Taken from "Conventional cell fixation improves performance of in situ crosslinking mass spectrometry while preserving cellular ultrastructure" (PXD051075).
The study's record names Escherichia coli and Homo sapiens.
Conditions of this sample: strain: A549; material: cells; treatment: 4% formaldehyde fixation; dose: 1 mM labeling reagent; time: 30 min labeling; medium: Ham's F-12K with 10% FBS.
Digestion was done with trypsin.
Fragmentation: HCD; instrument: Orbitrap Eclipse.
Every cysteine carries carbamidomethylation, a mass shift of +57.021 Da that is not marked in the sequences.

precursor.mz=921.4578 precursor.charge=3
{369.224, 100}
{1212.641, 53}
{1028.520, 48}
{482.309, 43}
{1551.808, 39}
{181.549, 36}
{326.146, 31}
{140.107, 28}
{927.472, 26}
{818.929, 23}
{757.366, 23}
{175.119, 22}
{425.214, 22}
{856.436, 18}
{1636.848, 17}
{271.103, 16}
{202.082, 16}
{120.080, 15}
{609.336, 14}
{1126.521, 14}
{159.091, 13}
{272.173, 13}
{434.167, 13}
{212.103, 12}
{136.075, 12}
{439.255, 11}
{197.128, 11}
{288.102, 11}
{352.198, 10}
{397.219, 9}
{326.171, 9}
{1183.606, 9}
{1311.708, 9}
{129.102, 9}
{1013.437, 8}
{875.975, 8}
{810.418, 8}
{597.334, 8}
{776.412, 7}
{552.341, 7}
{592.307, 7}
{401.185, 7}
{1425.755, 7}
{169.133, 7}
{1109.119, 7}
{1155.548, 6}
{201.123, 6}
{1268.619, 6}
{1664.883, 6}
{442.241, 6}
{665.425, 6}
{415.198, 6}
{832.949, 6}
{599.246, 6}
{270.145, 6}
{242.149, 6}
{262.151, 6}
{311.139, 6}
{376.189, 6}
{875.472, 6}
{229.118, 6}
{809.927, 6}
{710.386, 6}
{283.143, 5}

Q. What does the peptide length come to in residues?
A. It contains 23 residues.

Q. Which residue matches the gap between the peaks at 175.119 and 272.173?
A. The step is 97.054; proline (P) has residue mass 97.053 and matches it.

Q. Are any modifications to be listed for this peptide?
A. Yes. To be listed: propionylation on K14.

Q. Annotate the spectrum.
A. y1 (175.119); y2 (272.173); y3 (369.224); y4 (482.309); y5 (597.334); y6 (757.366); y7 (856.436); y8 (927.472); y9 (1028.520); y10 (1212.641); y11 (1311.708); y12 (1425.755); y14 (1636.848); y14 2+ (818.929); y15 2+ (875.472); b2 (202.082); b5 (599.246); b8 (1013.437); b9 (1126.521); y3-NH3 (352.198); y14-H2O 2+ (809.927); y14-NH3 2+ (810.418); b3-H2O (271.103); b4-H2O (434.167); internal VE-CO (201.123); internal PN (212.103); internal VE (229.118); internal YF-CO (283.143); internal YF (311.139); internal PNN (326.146); internal DIP (326.171); internal FVE (376.189); internal VEW (415.198); internal PNNV (425.214); internal PNNVK[Propionyl] (609.336); internal PNNVK[Propionyl]T (710.386); immonium F (120.080); immonium Y (136.075); immonium W (159.091); y15 2+ M+1 (875.975)

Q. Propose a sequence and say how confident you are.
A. NSSYFVEWIPNNVK[Propionyl]TAVCDIPPR 0.90

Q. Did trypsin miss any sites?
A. Zero missed sites.

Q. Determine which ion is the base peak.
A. You are looking at y3 at m/z 369.224, which corresponds to the last 3 residues (PPR), charge 1+.

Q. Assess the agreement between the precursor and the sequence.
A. The deviation from the calculated m/z of 921.4584 is -0.7 ppm.